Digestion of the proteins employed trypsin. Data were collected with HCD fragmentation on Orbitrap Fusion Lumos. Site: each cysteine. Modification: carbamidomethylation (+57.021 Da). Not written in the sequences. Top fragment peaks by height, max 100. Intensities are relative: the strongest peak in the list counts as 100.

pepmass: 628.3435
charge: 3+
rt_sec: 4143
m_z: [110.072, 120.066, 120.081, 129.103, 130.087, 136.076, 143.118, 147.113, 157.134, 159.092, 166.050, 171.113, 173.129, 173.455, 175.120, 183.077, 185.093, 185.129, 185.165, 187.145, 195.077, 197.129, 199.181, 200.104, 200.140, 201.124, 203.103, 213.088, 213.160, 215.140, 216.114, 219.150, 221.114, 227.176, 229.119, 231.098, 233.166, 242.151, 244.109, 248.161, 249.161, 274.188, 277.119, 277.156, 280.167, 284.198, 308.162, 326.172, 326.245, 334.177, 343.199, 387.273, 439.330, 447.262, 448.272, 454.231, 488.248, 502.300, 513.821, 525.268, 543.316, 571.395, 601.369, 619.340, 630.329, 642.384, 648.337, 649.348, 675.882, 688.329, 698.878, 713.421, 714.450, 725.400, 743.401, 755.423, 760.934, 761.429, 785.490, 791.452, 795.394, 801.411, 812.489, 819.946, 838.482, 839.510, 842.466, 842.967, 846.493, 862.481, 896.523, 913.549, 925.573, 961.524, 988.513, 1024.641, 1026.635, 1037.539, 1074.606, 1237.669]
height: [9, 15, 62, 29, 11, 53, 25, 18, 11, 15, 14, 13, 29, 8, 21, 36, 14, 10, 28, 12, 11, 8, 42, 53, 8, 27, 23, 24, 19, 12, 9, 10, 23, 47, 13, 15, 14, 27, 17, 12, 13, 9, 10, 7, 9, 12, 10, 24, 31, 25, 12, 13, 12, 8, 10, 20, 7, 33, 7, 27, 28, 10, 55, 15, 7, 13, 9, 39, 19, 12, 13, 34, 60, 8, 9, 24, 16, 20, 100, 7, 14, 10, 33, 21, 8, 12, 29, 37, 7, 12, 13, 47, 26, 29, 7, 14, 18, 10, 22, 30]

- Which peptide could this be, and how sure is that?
  AQYGIIYIDEIDKITK, 99%

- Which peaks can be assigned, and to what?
  imm Y	136.076
b2	200.104
y14(2+) isotope	842.967
b2-NH3	183.077
y10	1237.669
y8	961.524
y1-H2O	129.103
y14(2+)	842.466
y9	1074.606
y13(2+) isotope	761.429
y11(2+)	675.882
y1	147.113
y13(2+)	760.934
y10(2+)	619.340
y2	248.161
y1-NH3	130.087
b9	1037.539
y7	846.493
Probable co-eluting peptide: ETLQALVDIVR [z=2] - y1 175.120, b2 231.098, y2 274.188, y3 387.273, y4 502.300, y5 601.369, y6 714.450, y7 785.490, y8 913.549, y9 1026.635